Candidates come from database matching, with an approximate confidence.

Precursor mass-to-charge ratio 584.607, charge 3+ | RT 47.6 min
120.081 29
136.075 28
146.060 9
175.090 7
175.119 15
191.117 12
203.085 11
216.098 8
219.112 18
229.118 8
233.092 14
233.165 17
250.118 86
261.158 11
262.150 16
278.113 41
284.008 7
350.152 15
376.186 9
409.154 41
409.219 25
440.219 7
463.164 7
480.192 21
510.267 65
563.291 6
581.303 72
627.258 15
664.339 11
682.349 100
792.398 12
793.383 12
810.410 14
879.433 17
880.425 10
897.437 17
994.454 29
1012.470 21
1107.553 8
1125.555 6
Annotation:
ion	m/z
y1	175.12
y2	262.15
y3	409.22
y4	510.27
y5	581.30
y6	682.35
y7	810.41
y8	897.44
y9	1012.47
y10	1125.56
b2	278.11
b3	409.15
b4	480.19
b5	627.26
y6-H2O	664.34
y7-H2O	792.40
y7-NH3	793.38
y8-H2O	879.43
y8-NH3	880.43
y8-H2O++	440.22
y9-H2O	994.45
y10-H2O	1107.55
b4-NH3	463.16
a2	250.12
int. MA-CO	175.09
int. AF-CO	191.12
int. MA	203.09
int. SQ	216.10
int. AF	219.11
int. LD	229.12
int. FL-CO	233.17
int. FL	261.16
int. MAF	350.15
int. FLD	376.19
Imm-F	120.08
Imm-Y	136.08
Candidates:
#1 NYMAFLDSQTATFSR [99%]
Mods: none
Formula: C77H114N20O25S
Calculated mass: 1750.7985 Da
Backbone bonds with an ion: 13 of 14
Protein: Elongator complex protein 1 (ELP1, O95163)
Position in protein: 1119-1133
Residues whose order the peaks leave open: N1-Y2

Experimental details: The analysed material came from Homo sapiens. The sample was digested using trypsin. Fragmentation type: HCD.